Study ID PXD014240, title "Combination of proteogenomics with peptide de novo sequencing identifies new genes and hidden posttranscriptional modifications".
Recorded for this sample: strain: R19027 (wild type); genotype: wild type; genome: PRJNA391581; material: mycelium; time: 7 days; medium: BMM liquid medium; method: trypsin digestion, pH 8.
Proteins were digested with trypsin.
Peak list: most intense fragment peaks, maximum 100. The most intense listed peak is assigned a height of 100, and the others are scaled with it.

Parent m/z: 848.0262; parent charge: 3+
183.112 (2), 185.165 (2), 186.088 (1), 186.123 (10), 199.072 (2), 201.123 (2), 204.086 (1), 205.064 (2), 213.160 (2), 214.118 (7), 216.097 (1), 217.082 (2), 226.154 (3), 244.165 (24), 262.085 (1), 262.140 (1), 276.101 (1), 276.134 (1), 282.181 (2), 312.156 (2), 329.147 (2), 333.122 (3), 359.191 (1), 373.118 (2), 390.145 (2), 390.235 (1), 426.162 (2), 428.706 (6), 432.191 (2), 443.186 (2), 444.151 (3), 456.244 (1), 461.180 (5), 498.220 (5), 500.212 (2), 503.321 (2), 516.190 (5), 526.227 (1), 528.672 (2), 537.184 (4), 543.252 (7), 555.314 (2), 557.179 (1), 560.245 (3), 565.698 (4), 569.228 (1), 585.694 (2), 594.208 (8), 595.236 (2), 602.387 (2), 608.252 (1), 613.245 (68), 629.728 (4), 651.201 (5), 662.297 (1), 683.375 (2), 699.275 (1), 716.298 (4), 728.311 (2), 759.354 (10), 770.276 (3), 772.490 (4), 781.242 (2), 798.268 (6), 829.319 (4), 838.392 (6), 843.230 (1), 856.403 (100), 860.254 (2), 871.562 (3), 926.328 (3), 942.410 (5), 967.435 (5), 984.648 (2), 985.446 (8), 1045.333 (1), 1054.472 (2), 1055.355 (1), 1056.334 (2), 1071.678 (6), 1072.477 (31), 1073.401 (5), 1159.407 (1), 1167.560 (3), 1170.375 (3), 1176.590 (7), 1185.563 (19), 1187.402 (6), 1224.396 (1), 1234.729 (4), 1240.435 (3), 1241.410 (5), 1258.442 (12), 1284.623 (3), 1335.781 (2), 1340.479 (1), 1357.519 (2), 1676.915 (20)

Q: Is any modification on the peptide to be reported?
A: Yes, it carries trioxidation on C6 and oxidation on M9.

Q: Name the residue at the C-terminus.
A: Lysine, written K.

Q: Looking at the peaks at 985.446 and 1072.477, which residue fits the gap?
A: Spacing 87.031 -> serine (S), residue mass 87.032.

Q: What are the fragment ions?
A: 244.165 = y2 +PK | 359.191 = y3 +D | 662.297 = y6 +TSD | 759.354 = y7 +P | 856.403 = y8 +P | 428.706 = y8++ | 985.446 = y9 +E | 1072.477 = y10 +S | 1185.563 = y11 +L | 1284.623 = y12 +V | 214.118 = b2 +NV | 329.147 = b3 +D | 443.186 = b4 +N | 500.212 = b5 +G | 651.201 = b6 +C(triox) | 798.268 = b7 +F | 926.328 = b8 +Q | 1187.402 = b11 +M(ox)GG | 1258.442 = b12 +A | 1357.519 = b13 +V | 226.154 = y2-H2O | 838.392 = y8-H2O | 967.435 = y9-H2O | 1054.472 = y10-H2O | 1167.560 = y11-H2O | 426.162 = b4-NH3 | 781.242 = b7-NH3 | 1055.355 = b9-H2O | 1056.334 = b9-NH3 | 1170.375 = b11-NH3 | 1240.435 = b12-H2O | 1241.410 = b12-NH3 | 1340.479 = b13-NH3 | 186.123 = a2 | 770.276 = a7 | 1159.407 = a11 | 183.112 = internal LS-H2O | 185.165 = internal VL-CO | 186.088 = internal GGA | 199.072 = internal SE-H2O | 201.123 = internal LS | 205.064 = internal M(ox)G | 213.160 = internal VL | 217.082 = internal SE | 262.085 = internal M(ox)GG | 276.101 = internal QM(ox) | 276.134 = internal FQ | 333.122 = internal QM(ox)G | 390.145 = internal QM(ox)GG | 498.220 = internal PPTSD | 516.190 = internal PTSDD | 613.245 = internal PPTSDD

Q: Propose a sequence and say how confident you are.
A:
1. NVDNGC(triox)FQM(ox)GGAVLSEPPTSDDPK (confidence 90%)

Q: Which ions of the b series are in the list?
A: b2, b3, b4, b5, b6, b7, b8, b11, b12 and b13.